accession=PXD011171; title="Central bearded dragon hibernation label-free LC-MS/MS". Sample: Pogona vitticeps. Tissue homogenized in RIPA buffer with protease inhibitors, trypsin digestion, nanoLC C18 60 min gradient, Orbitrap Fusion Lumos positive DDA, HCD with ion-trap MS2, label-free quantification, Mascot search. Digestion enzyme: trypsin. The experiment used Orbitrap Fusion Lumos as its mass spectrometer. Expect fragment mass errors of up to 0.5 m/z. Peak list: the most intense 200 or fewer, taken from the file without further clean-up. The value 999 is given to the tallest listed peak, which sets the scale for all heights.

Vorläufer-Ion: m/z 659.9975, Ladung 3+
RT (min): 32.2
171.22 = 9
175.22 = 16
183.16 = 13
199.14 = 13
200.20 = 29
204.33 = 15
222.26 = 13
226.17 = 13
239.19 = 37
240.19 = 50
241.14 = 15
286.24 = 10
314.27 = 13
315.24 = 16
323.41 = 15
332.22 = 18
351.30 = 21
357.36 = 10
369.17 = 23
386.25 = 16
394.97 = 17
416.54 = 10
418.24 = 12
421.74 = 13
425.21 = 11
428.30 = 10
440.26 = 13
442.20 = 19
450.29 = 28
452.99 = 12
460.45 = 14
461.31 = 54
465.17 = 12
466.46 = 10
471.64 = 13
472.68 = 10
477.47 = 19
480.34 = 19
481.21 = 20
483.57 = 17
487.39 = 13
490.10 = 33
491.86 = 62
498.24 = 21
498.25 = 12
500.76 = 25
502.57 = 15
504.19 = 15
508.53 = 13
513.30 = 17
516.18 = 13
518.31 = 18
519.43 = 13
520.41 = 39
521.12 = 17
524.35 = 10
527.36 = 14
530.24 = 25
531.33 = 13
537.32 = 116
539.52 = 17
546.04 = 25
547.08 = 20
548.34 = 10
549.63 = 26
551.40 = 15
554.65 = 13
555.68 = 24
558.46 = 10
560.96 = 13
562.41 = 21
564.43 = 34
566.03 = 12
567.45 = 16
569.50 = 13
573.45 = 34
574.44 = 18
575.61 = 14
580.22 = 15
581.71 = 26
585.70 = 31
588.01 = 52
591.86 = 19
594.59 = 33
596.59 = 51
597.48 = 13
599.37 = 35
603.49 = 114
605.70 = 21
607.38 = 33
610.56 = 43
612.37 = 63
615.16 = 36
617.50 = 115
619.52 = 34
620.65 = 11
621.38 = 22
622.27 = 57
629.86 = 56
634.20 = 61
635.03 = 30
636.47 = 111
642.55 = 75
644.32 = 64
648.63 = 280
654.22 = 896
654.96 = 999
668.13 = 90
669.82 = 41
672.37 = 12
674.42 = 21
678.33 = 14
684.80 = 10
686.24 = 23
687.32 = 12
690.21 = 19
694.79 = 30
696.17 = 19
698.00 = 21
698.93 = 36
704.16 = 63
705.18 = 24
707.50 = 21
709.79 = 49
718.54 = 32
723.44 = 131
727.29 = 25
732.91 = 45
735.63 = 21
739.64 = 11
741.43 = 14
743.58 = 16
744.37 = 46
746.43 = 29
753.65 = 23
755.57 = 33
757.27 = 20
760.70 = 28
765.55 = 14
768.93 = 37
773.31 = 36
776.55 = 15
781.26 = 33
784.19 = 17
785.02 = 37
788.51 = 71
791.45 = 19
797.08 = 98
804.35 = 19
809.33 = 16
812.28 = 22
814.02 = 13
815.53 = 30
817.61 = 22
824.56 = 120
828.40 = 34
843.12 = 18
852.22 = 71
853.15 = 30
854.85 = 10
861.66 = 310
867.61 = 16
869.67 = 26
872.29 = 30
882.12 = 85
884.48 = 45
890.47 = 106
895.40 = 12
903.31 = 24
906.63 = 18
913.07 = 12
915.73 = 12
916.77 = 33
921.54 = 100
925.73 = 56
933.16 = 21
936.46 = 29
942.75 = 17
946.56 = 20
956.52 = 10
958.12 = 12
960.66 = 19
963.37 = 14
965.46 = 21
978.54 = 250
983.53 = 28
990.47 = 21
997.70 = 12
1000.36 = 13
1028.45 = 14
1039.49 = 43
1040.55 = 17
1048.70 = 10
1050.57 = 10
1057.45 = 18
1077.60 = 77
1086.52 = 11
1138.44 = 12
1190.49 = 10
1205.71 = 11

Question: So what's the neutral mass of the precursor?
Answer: 1976.971 Da, where the mass equals 3 times (m/z − 1.00728).

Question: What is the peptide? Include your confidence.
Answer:
* QKEEEEKVGPTSVSSTSR	confident, 99%

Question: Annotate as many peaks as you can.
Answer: b2-18 at 239.19 | b2-17 at 240.19 | y4 at 450.29 | y9^2 at 461.31 | b4-17 at 498.24 | y5 at 537.32 | y12^2 at 603.49 | y17^3 at 617.50 | y6 at 636.47 | b5 at 644.32 | precursor-18^3 at 654.22 | y13^2 at 668.13 | y7 at 723.44 | b6 at 773.31 | y15^2 at 797.08 | y8 at 824.56 | y16^2 at 861.66 | b7-17 at 884.48 | y9 at 921.54 | y10 at 978.54 | b8-17 at 983.53 | y11 at 1077.60